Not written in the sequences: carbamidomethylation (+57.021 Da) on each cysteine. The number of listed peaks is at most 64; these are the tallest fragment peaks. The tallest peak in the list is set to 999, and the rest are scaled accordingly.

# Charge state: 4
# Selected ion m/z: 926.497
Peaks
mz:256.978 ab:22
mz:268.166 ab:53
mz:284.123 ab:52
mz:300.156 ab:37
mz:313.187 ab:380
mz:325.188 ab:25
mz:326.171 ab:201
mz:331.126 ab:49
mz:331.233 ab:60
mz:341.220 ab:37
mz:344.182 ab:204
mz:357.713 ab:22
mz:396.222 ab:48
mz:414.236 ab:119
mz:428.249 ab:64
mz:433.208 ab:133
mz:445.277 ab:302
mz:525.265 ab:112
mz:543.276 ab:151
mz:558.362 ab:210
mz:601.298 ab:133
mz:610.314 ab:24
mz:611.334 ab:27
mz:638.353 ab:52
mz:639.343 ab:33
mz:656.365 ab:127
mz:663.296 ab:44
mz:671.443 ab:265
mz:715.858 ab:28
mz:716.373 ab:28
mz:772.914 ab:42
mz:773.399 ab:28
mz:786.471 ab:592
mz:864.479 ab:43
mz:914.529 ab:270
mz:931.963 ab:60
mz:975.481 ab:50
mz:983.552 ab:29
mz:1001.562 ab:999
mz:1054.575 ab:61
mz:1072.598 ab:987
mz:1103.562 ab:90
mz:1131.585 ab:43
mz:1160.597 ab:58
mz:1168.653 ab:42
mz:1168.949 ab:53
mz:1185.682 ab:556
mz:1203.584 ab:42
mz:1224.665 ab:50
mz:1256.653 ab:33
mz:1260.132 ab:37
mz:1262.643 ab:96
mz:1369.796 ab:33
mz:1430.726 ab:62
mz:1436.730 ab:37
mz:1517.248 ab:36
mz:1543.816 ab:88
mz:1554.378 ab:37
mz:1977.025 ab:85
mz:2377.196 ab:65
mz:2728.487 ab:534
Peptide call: AQLTELGFDPAIFDKSRSEVEAILASQDIINLAK
Estimated probability: 0.99
Other candidates: nothing close
Molecular formula: C165H268N42O54
Monoisotopic mass: 3701.9516 Da
Protein: Putative cysteine synthase (cysM1, A0A060HR66)
Observed mass: 3701.959 Da
Marked peaks:
- 1001.562: y9
- 1072.598: y10
- 786.471: y7
- 1185.682: y11
- 2728.487: y25
- 313.187: b3
- 445.277: y4
- 914.529: y8
- 671.443: y6
- 558.362: y5
- 344.182: LTE internal
- 326.171: LTE-H2O internal
- 543.276: b5
- 433.208: LGFD internal
- 656.365: b6
- 414.236: b4
- 525.265: b5-H2O
- 1977.025: b18
- 428.249: y4-NH3
- 331.233: y3
- 284.123: DPA internal
- 638.353: b6-H2O
- 975.481: b9
- 331.126: SQD internal
- 396.222: b4-H2O
- 1168.653: y11-NH3
- 300.156: ELG internal
- 341.220: IIN internal
- 1369.796: y13
- 1256.653: b12
- 983.552: y9-H2O

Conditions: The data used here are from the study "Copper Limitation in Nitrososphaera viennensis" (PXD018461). Species: Nitrososphaera viennensis EN76. Recorded for this sample: strain: EN76; material: cells; treatment: copper limitation (TETA chelator); time: 13 days; extract: TRIzol protein extract. The enzyme used for digestion was trypsin. Instrument for these spectra: Q Exactive Plus. The peak lists were processed by MaxQuant, which moves fragments of known charge to their 1+ m/z.